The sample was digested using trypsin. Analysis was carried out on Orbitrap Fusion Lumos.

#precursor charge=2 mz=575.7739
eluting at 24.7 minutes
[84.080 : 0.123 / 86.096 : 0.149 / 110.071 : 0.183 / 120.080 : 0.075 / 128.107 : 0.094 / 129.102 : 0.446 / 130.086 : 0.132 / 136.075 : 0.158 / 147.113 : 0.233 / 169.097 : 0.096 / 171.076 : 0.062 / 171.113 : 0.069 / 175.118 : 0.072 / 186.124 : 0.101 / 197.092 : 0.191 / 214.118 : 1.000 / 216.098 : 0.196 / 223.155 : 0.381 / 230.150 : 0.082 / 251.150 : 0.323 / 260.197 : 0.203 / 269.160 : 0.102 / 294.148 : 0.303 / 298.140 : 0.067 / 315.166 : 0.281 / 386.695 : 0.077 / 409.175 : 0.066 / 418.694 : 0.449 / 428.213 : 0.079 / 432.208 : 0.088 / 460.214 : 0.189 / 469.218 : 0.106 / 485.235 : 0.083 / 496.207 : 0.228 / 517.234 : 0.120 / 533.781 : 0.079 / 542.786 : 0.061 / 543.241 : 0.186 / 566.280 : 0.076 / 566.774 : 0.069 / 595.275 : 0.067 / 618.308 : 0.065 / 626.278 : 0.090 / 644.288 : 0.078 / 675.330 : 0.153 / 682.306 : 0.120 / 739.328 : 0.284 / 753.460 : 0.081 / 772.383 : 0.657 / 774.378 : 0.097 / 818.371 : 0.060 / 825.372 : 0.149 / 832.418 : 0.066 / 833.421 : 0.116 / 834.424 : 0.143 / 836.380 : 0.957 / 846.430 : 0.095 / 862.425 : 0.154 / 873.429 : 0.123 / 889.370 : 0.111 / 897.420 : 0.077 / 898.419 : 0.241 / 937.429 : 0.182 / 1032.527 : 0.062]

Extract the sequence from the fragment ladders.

The precursor sits at m/z 575.7739 with charge 2+, so the neutral mass is 1149.533 Da.

For the y series, read from the C-terminus and start from water plus a proton (19.018):
y1 147.113: +128.095 = K
y2 294.148: +147.035 = M(+15.99)
y3 409.175: +115.027 = D
y4 496.207: +87.032 = S
y5 595.275: +99.068 = V
y6 682.306: +87.031 = S
y7 739.328: +57.022 = G
y8 836.380: +97.052 = P
y9 937.429: +101.049 = T
Subtracting the last y ion from MH+: 213.11 = a gap that fits G + R, or N + V (order open)

With a proton (1.007) as the starting point, the b ladder from the N-terminus reads:
b2 214.118: +213.111 = a gap that fits G + R, or N + V (order open)
b3 315.166: +101.048 = T

The steps fix [gap 213.111]TPGSVSDM[Oxidation]K, where a mass stands for residues that they leave open.

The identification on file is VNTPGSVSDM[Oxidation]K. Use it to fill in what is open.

213.111: VN, 213.111 by calculation
Its calculated mass is 1149.534 Da, and the precursor gives 1149.533.

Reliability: 0.99
Fragment ions:
- imm(K-NH3), 84.080
- y1-H2O, 129.102
- y1-NH3, 130.086
- y1, 147.113
- a2, 186.124
- b2-NH3, 197.092
- b2, 214.118
- int. NT, 216.098
- y2-CH4SO, 230.150
- y2, 294.148
- y5++, 298.140
- b3, 315.166
- y8-CH4SO++, 386.695
- y3, 409.175
- y8++, 418.694
- int. PGSVS, 428.213
- y4-CH4SO, 432.208
- y9-H2O++, 460.214
- y9++, 469.218
- y4, 496.207
- y10-H2O++, 517.234
- int. PGSVSD, 543.241
- y5, 595.275
- y6-CH4SO, 618.308
- y7-CH4SO, 675.330
- y6, 682.306
- y7, 739.328
- y8-CH4SO, 772.383
- y8-H2O, 818.371
- y8, 836.380
- y9-CH4SO, 873.429
- y9, 937.429